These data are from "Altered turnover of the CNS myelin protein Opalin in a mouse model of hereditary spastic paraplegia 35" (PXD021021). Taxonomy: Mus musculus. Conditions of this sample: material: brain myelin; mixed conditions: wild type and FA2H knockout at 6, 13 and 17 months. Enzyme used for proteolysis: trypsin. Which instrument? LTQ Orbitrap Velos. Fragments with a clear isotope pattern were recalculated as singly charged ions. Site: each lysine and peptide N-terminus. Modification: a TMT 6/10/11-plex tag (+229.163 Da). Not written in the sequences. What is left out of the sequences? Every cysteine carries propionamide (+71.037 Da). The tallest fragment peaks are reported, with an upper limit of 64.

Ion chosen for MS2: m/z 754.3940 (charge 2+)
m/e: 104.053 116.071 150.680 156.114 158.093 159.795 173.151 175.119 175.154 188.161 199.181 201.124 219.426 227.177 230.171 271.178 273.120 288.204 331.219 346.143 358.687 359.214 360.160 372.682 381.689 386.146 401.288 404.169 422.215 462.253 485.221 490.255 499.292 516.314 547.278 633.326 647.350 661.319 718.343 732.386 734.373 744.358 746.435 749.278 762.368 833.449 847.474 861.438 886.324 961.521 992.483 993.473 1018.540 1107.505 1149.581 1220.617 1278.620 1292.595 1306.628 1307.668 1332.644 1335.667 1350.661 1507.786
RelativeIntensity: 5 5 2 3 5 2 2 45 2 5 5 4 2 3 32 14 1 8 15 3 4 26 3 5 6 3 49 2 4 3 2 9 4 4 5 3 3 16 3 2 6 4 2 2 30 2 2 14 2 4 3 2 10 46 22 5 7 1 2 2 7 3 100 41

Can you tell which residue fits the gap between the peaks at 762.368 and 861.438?
Between the peaks lies a gap of 99.070, matching valine (V), for which the residue mass is 99.068.

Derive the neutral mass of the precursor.
That works out to 1506.773 Da: (m/z − 1.00728) × 2.

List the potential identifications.
EMGNTVMDIIR (99%)

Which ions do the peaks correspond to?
{"y(3)": 401.288, "b(8)": 1107.505, "y(1)": 175.119, "prec": 1507.786, "whole tag": 230.171, "b(5)": 762.368, "b(1)": 359.214, "y(10)": 1149.581, "b(4)": 661.319, "a(1)": 331.219, "y(2)-17": 271.178, "b(6)": 861.438, "y(9)": 1018.540, "b(2)": 490.255, "y(2)": 288.204, "a(5)": 734.373, "int. II-28": 199.181, "immonium M": 104.053, "y(1)-17": 158.093, "b(3)": 547.278, "b(5)-18": 744.358, "y(4)": 516.314, "int. TV": 201.124, "y(8)": 961.521, "y(4)-17": 499.292, "b(7)": 992.483, "int. II": 227.177, "int. MDI": 360.160, "a(4)": 633.326, "int. VMD": 346.143, "y(7)": 847.474, "int. GNT": 273.120}

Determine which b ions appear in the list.
b1, b2, b3, b4, b5, b6, b7 and b8.

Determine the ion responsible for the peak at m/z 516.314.
Peak at m/z 516.314, assigned y(4): the last 4 residues (DIIR), charge 1+.

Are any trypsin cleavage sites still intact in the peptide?
No site was missed.

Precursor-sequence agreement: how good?
The calculated m/z comes out at 754.3941, for an error of -0.2 ppm.